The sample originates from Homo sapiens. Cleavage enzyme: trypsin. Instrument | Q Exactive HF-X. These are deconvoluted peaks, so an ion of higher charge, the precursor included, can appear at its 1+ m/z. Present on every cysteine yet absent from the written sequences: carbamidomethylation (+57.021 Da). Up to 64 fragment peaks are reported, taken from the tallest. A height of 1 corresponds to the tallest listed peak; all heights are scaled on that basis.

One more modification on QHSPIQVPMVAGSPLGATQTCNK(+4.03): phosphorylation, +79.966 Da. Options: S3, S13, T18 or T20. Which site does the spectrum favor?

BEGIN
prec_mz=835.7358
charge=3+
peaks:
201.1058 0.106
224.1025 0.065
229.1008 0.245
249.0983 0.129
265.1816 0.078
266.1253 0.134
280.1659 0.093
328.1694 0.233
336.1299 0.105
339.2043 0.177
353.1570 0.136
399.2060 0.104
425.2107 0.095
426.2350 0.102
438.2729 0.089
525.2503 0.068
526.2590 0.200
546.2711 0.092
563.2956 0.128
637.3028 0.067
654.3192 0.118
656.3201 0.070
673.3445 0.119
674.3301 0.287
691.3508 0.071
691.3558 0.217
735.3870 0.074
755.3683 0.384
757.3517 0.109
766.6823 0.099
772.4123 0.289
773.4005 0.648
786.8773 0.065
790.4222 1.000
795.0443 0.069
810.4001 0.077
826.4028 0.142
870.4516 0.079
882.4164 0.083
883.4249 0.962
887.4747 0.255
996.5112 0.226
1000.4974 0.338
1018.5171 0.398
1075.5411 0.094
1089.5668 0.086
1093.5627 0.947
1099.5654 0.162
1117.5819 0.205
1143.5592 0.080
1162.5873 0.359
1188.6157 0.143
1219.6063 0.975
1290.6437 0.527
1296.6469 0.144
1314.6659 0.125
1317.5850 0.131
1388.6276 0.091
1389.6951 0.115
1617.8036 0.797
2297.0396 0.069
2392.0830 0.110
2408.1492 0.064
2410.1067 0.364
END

The modification is assigned to S13: QHSPIQVPMVAGS(+79.97)PLGATQTCNK(+4.03). With the modification on S13 there is a fit to y6 at 755.3683, y8 at 883.4249 and y10 at 1093.5627; with it on T18 there is not. ion(s): y6 at 755.3683, y8 at 883.4249 and y10 at 1093.5627 | fits: S13 | does not fit: T20. Ion(s) b7 at 790.4222, b8 at 887.4747 and b9 at 1018.5171: match for S13, no match for S3.

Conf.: high
Interpreted peaks: 201.1058 internal-PM-CO, 229.1008 internal-PM, 249.0983 b2-NH3, 265.1816 y2, 266.1253 b2, 328.1694 internal-VPM, 336.1299 b3-NH3, 339.2043 internal-PIQ, 353.1570 b3, 399.2060 internal-PMVA, 425.2107 y3, 426.2350 internal-SPIQ, 438.2729 internal-PIQV, 526.2590 y4, 546.2711 b5-NH3, 563.2956 b5, 654.3192 y5, 673.3445 b6-H2O, 674.3301 b6-NH3, 691.3508 b6, 755.3683 y6, 772.4123 b7-H2O, 773.4005 b7-NH3, 790.4222 b7, 826.4028 y7, 870.4516 b8-NH3, 883.4249 y8, 887.4747 b8, 996.5112 y9, 1000.4974 b9-H2O, 1018.5171 b9, 1093.5627 y10, 1099.5654 b10-H2O, 1117.5819 b10, 1162.5873 y11-H3PO4, 1188.6157 b11, 1219.6063 y12-H3PO4, 1290.6437 y13-H3PO4, 1314.6659 b13-H3PO4, 1317.5850 y12, 1388.6276 y13, 1617.8036 y16-H3PO4